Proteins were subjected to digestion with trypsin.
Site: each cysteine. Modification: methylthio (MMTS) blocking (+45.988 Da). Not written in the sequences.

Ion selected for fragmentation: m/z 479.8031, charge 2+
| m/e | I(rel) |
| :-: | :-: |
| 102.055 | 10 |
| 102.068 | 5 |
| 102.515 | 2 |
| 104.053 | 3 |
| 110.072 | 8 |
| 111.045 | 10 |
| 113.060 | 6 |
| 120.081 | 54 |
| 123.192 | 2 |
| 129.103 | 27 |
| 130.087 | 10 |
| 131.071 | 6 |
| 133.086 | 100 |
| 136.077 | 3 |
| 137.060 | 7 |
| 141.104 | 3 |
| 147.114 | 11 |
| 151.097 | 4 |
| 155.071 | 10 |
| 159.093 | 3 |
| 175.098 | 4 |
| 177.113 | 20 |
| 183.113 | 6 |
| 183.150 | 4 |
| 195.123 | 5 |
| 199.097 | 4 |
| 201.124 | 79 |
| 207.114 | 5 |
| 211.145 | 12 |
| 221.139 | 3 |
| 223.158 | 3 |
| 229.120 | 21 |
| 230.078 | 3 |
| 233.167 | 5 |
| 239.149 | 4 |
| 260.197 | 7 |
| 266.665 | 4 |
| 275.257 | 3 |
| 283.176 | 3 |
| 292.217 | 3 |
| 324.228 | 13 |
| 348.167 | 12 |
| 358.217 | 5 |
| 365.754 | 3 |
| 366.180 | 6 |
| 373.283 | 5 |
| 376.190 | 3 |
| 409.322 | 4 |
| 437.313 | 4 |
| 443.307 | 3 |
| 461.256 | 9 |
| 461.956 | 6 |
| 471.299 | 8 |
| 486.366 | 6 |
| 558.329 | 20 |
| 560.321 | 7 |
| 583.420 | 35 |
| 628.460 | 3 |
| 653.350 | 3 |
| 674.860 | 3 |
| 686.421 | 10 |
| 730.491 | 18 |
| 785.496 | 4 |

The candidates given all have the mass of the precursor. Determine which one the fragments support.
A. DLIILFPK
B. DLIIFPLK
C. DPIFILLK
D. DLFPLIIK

Choice D, DLFPLIIK. b and y ions matched: 3 for A, 4 for B, 4 for C and 9 for D.

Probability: 99%
Labelled peaks: 147.114 y1+, 260.197 y2+, 373.283 y3+, 486.366 y4+, 583.420 y5+, 292.217 y5++, 730.491 y6+, 365.754 y6++, 229.120 b2+, 376.190 b3+, 129.103 y1-H2O+, 130.087 y1-NH3+, 201.124 a2+, 471.299 p-NH3++, 324.228 int. PLI, 358.217 int. LFP, 437.313 int. PLII, 120.081 imm. F